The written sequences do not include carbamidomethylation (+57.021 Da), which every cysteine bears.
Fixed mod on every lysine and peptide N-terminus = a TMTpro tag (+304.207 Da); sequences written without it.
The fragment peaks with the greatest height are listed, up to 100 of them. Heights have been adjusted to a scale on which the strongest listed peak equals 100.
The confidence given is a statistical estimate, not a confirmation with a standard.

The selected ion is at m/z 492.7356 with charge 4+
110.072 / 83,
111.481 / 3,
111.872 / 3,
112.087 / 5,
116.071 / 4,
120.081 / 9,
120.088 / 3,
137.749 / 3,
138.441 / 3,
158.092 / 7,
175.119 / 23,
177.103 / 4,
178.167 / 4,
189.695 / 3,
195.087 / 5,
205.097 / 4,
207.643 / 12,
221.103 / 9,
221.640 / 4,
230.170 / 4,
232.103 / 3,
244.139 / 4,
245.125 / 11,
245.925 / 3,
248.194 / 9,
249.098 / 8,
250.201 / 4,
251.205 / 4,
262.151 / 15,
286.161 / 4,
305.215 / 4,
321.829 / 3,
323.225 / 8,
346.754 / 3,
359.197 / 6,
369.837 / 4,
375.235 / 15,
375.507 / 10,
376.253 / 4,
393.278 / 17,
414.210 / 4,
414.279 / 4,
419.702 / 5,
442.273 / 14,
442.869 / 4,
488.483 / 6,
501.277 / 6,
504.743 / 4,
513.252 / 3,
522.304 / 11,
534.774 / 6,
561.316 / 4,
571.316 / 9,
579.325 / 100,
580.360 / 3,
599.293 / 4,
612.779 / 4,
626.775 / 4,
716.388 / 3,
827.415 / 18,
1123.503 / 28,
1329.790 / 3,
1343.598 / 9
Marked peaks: imm. H 110.072, imm. R-NH3 112.087, imm. F 120.081, y1-NH3 158.092, y1 175.119, int(GF-CO) 177.103, int(HG) 195.087, int(GF) 205.097, b1 2+ 221.640, y2-H2O 244.139, y2-NH3 245.125, y2 262.151, b2 2+ 286.161, cleaved tag 305.215, y3 375.235, y7-H2O 2+ 414.210, a1 414.279, b1 442.273, precursor-NH3 4+ 488.483, b5 2+ 504.743, y4 522.304, y5-H2O 561.316, b2 571.316, y5 579.325, b7 2+ 626.775, y6 716.388, y7-H2O 827.415, b6 1123.503
Matches:
- HEERQDEHGFISR plus an aluminium ion in place of three protons (+23.958 Da), site not determined | highly likely
Protein match: Heat shock protein beta-1 (LOC103056613, A0A9F2KV65)
Location: 17-29
Protein's organism: Python bivittatus

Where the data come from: Sample origin: Python bivittatus. Sample conditions: material: heart ventricle tissue; mixed: pooled feeding timepoints (TMT multiplex). The sample was digested using trypsin. Source instrument: Q Exactive HF-X. Note that fragments of known charge are reported as if singly charged.